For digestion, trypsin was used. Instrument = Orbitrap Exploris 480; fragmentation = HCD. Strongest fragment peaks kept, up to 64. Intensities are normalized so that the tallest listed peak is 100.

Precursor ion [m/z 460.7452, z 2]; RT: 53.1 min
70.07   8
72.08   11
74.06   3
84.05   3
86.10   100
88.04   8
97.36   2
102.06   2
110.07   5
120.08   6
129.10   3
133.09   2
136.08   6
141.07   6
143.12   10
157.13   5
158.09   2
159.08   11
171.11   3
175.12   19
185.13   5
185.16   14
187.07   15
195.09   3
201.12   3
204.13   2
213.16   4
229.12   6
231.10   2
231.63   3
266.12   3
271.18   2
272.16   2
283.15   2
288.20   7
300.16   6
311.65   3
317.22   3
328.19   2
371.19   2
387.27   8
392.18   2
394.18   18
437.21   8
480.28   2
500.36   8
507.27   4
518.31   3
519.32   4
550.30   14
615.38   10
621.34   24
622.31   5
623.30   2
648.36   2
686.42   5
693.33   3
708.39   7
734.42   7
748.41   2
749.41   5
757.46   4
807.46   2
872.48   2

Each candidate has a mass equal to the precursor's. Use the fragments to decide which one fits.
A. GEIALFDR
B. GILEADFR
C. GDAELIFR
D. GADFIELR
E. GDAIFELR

GEIALFDR, candidate A. The b and y ion matches total 8 for A, 3 for B, 1 for C, 2 for D and 2 for E.

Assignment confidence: very strong
Marked peaks:
- 175.12: y1
- 437.21: y3
- 550.30: y4
- 621.34: y5
- 734.42: y6
- 187.07: b2
- 300.16: b3
- 371.19: b4
- 158.09: y1-NH3
- 159.08: a2
- 272.16: a3
- 157.13: internal IA-CO
- 185.13: internal IA
- 84.05: imm E-H2O
- 86.10: imm L/I
- 88.04: imm D
- 102.06: imm E
- 120.08: imm F
Another precursor seems to contribute: LVDIYLGK (2+, m/z 460.78): y2 204.13, b2 213.16, y3 317.22, b3 328.19, y4 480.28, y6 708.39, y7 807.46